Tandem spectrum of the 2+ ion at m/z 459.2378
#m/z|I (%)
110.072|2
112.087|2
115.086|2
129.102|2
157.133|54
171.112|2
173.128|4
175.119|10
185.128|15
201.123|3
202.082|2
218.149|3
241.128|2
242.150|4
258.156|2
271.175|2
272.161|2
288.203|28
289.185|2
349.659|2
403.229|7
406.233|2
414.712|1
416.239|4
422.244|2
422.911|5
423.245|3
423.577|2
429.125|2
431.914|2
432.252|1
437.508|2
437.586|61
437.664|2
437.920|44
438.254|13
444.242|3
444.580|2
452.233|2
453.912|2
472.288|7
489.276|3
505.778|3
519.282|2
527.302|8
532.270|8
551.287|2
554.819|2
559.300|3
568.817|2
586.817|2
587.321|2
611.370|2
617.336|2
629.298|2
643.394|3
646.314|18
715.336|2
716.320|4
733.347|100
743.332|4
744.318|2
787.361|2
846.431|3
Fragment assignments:
  175.119 y1
  288.203 y2
  403.229 y3
  532.270 y4
  646.314 y5
  733.347 y6
  846.431 y7
  185.128 b2
  272.161 b3
  271.175 y2-NH3
  715.336 y6-H2O
  716.320 y6-NH3
  414.712 y7-H2O²⁺
  157.133 a2
  173.128 internal LS-CO
  201.123 internal LS
  202.082 internal SN
  112.087 immonium R-NH3
Shortlist:
1. ALSNEDLR (confidence 0.99)
Mods: none | Intensity explained: 54% | Cleavages seen: 7 of 7 | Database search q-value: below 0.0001 | Protein's organism: Akkermansia muciniphila | Observed mass: 916.461 Da

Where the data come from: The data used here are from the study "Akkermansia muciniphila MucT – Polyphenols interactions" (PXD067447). Sample origin: Akkermansia muciniphila ATCC BAA-835. Experimental condition: strain: MucT (ATCC BAA-835); material: cells; medium: basal medium; treatment: vehicle control; time: 21 h. Proteins were subjected to digestion with trypsin. The mass spectrometer used was Orbitrap Exploris 480, with HCD as the fragmentation method.